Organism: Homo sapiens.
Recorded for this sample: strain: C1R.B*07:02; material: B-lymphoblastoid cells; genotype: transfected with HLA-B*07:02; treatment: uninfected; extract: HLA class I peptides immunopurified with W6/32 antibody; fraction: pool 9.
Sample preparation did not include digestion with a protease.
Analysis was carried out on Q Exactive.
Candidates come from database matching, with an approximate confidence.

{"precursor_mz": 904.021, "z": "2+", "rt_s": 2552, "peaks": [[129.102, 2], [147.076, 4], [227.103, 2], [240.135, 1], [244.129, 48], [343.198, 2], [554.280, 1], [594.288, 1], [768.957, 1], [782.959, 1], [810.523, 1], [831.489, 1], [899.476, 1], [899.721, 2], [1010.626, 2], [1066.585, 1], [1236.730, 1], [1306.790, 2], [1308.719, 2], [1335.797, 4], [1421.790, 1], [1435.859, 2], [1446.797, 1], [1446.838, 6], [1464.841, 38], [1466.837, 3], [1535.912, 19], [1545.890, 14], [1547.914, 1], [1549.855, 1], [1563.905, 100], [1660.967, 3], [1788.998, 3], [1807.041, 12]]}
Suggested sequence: EKKLLERLPEVEVPQ
P(correct): 99%
Intensity explained: 92% | Cleavages seen: 9 of 14 | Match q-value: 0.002 | Protein: Nucleobindin-1 (NUCB1, Q02818)
Interpreted peaks:
  147.076 y(1)
  244.129 y(2)
  343.198 y(3)
  1066.585 y(9)
  1308.719 y(11)
  1421.790 y(12)
  1010.626 b(8)
  1236.730 b(10)
  1335.797 b(11)
  1464.841 b(12)
  1563.905 b(13)
  1660.967 b(14)
  227.103 y(2)-NH3
  554.280 y(5)-NH3
  240.135 b(2)-H2O
  1446.838 b(12)-H2O
  1545.890 b(13)-H2O
  1535.912 a(13)
  1807.041 prec